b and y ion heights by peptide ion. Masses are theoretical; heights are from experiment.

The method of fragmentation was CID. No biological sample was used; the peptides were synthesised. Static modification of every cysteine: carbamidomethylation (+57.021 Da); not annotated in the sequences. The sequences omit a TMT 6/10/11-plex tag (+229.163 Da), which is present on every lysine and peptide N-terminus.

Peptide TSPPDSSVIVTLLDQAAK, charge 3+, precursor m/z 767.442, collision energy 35
376.276; 832 y(1)
418.250; 100 b(2)
447.313; 999 y(2)
518.350; 366 y(3)
646.409; 999 y(4)
700.440; 67 y(11)^2
727.382; 33 b(5)
743.956; 100 y(12)^2
761.435; 300 y(5)
874.520; 366 y(6)
901.446; 33 b(7)
987.604; 33 y(7)
1000.515; 200 b(8)
1088.651; 67 y(8)
1113.599; 100 b(9)
1212.667; 200 b(10)
1313.715; 67 b(11)

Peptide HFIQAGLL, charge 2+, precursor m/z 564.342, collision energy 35
245.186; 40 y(2)
302.207; 20 y(3)
367.229; 20 b(1)
442.253; 729 b(6)^2
498.795; 999 b(7)^2
501.303; 70 y(5)
514.298; 70 b(2)
614.387; 20 y(6)
627.382; 240 b(3)
755.440; 220 b(4)
826.477; 120 b(5)
883.499; 250 b(6)
996.583; 20 b(7)

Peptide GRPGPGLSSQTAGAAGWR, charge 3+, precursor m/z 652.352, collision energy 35
222.150; 10 b(2)^2
270.676; 10 b(3)^2
287.192; 40 b(1)
299.187; 60 b(4)^2
344.680; 70 y(7)^2
347.714; 20 b(5)^2
361.198; 30 y(2)
376.224; 70 b(6)^2
418.220; 230 y(3)
432.766; 90 b(7)^2
443.293; 150 b(2)
459.233; 70 y(9)^2
476.282; 80 b(8)^2
489.257; 120 y(4)
502.749; 20 y(10)^2
519.798; 340 b(9)^2
540.346; 10 b(3)
560.294; 90 y(5)
583.828; 350 b(10)^2
597.367; 30 b(4)
617.315; 649 y(6)
631.318; 80 y(13)^2
634.351; 579 b(11)^2
669.870; 300 b(12)^2
679.844; 60 y(14)^2
688.353; 559 y(7)
694.420; 50 b(5)
698.381; 400 b(13)^2
708.355; 40 y(15)^2
733.899; 999 b(14)^2
751.441; 10 b(6)
756.881; 130 y(16)^2
769.418; 549 b(15)^2
789.400; 559 y(8)
797.929; 909 b(16)^2
864.525; 60 b(7)
890.968; 190 b(17)^2
917.459; 170 y(9)
951.557; 20 b(8)
1004.491; 300 y(10)
1038.589; 30 b(9)
1091.523; 90 y(11)
1166.648; 30 b(10)
1204.607; 10 y(12)
1261.628; 10 y(13)
1267.696; 30 b(11)
1358.681; 20 y(14)
1512.755; 60 y(16)

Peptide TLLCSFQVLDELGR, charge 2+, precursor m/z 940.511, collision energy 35
331.218; 220 b(1)
345.224; 220 y(3)
401.227; 10 y(7)^2
444.302; 430 b(2)
474.267; 919 y(4)
557.386; 539 b(3)
589.294; 270 y(5)
702.378; 270 y(6)
717.417; 310 b(4)
718.864; 70 y(12)^2
775.406; 10 y(13)^2
801.446; 250 y(7)
804.449; 260 b(5)
929.505; 90 y(8)
951.517; 270 b(6)
1076.573; 240 y(9)
1079.576; 450 b(7)
1163.605; 450 y(10)
1178.644; 430 b(8)
1291.728; 250 b(9)
1323.636; 869 y(11)
1406.755; 999 b(10)
1436.720; 490 y(12)
1535.798; 280 b(11)
1549.804; 370 y(13)
1648.882; 80 b(12)
1705.903; 110 b(13)